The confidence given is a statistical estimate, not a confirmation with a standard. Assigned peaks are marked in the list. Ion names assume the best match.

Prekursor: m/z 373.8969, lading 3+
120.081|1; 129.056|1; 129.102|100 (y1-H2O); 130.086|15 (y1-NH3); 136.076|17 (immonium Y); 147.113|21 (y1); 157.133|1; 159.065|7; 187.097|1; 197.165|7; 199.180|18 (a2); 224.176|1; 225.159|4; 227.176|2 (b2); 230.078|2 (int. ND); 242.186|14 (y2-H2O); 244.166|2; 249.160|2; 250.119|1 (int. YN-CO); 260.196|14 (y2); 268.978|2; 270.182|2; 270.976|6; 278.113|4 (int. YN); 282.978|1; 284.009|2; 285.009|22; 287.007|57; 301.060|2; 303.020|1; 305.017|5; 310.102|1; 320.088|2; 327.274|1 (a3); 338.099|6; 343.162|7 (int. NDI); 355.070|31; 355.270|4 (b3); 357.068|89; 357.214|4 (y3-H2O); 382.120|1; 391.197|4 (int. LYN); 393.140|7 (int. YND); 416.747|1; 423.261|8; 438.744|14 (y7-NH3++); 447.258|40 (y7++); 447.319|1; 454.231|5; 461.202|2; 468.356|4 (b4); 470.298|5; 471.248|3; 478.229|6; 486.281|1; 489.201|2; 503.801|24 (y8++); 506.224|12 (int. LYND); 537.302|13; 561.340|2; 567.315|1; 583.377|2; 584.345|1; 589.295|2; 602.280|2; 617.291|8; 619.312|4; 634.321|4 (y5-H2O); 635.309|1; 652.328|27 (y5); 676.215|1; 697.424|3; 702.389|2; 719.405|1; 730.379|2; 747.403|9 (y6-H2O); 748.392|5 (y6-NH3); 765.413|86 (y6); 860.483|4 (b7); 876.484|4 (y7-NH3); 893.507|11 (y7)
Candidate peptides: {"LLKLYNDIK": "very high, 99%"}
PTMs: none | Elemental formula: C53H90N12O14 | Precursor error: -1.0 ppm | Share of listed intensity explained: 58% | Bond coverage: 6 of 8 | Observed mass: 1118.669 Da | Order not fixed by the main ion series: Y5-D7

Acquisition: Sampled organism(s): Homo sapiens. Fragmentation used: HCD.